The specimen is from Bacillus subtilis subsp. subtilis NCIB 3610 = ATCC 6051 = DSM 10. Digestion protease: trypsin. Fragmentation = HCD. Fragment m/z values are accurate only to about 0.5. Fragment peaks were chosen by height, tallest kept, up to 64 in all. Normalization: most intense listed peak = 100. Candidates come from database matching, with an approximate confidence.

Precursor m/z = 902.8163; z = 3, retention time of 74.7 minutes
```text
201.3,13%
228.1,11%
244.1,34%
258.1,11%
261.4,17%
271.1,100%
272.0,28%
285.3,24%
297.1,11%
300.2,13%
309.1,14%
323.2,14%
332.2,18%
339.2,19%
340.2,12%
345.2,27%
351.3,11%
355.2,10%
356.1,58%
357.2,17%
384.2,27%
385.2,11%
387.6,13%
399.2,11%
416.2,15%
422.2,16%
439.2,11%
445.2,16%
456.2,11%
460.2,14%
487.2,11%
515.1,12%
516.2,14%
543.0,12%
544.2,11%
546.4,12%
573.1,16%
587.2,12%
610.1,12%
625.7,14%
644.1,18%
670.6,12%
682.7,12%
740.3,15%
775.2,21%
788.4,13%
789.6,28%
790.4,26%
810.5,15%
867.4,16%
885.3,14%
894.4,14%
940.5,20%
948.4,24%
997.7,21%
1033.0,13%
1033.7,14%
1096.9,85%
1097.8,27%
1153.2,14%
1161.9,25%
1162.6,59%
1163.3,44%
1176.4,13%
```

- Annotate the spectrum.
  271.1 b3+; 1096.9 y21++; 1162.6 y22++; 244.1 y2+; 384.2 b4+; 345.2 y3+; 948.4 y8+; 775.2 y14++ or y22+++; 940.5 y17++; 810.5 y15++ or b9-NH3+; 460.2 y4+

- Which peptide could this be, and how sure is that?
  VGNIMGAALFLALASTIDQGRFDTPK
Chance of being right: 0.99

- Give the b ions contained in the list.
  b3 and b4.

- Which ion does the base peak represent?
  Identity of m/z 271.1: b3+ - the first 3 residues (VGN), charge 1+.

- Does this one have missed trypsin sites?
  1 altogether: after R21.